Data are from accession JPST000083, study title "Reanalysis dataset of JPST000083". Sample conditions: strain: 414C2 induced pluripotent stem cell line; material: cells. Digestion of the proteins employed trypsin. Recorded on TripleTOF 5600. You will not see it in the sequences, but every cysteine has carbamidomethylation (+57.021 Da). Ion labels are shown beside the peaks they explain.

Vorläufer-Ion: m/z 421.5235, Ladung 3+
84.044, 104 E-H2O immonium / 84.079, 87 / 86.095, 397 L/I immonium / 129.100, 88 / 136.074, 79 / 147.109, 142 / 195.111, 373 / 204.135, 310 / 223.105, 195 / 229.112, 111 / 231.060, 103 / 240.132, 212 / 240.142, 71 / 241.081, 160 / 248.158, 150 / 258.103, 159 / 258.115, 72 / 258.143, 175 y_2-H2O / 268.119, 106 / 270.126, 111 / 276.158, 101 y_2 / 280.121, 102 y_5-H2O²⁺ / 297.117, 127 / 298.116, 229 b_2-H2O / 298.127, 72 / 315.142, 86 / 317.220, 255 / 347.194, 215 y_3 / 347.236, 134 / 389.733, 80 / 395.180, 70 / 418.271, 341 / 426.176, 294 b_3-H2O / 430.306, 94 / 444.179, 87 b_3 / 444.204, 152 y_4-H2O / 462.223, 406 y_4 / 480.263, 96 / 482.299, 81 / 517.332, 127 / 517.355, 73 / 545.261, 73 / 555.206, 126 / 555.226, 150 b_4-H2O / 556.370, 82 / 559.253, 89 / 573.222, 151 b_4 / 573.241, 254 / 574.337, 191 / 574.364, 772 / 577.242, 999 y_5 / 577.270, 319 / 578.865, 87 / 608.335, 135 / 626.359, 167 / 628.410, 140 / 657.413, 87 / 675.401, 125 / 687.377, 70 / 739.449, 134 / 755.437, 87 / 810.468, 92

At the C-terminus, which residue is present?
Lysine (K)

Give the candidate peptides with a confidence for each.
EWQELDDAEK
Reliability: very high, 99%

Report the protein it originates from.
26S proteasome non-ATPase regulatory subunit 2 (PSMD2, Q13200), residues 169 to 178.